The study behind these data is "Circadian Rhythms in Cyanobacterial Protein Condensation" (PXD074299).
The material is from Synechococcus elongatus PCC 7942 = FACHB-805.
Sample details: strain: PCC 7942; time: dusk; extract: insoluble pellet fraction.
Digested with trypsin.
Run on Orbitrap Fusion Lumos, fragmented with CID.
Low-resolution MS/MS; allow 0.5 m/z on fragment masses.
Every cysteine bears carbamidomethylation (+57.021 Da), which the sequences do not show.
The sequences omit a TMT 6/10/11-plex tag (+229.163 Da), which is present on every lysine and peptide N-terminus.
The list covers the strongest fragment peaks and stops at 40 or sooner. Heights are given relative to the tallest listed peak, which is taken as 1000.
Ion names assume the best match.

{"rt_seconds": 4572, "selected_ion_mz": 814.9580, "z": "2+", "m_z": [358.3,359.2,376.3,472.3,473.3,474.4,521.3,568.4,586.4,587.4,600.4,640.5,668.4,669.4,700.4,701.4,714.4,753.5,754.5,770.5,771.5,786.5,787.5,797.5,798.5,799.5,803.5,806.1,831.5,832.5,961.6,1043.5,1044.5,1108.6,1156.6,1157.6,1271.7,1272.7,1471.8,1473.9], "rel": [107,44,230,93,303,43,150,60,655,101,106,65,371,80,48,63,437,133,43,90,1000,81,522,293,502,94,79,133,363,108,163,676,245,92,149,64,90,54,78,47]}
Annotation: 376.3 [y1 +K], 473.3 [y2 +P], 586.4 [y3 +L], 701.4 [y4 +D], 798.5 [y5 +P], 961.6 [y6 +Y], 1108.6 [y7 +F], 1271.7 [y8 +Y], 358.3 [b1 +Q], 521.3 [b2 +Y], 668.4 [b3 +F], 831.5 [b4 +Y], 1043.5 [b6 +PD], 1156.6 [b7 +L], 568.4 [y3-H2O], 472.3 [y6-H2O²⁺], 640.5 [a3], 803.5 [a4], 806.1 [parent-H2O²⁺], 474.4 [y2 M+1], 587.4 [y3 M+1], 669.4 [b3 M+1], 799.5 [y5 M+1], 832.5 [b4 M+1], 1044.5 [b6 M+1], 1157.6 [b7 M+1], 1272.7 [y8 M+1]
Ranked matches:
- QYFYPDLPK	high
PTMs: only the fixed ones; Molecular formula: C74[13C]8H119N13[15N]2O19; Theoretical neutral mass: 1627.9016 Da; Share of listed intensity explained: 64%; Backbone bonds with an ion: 8 of 8; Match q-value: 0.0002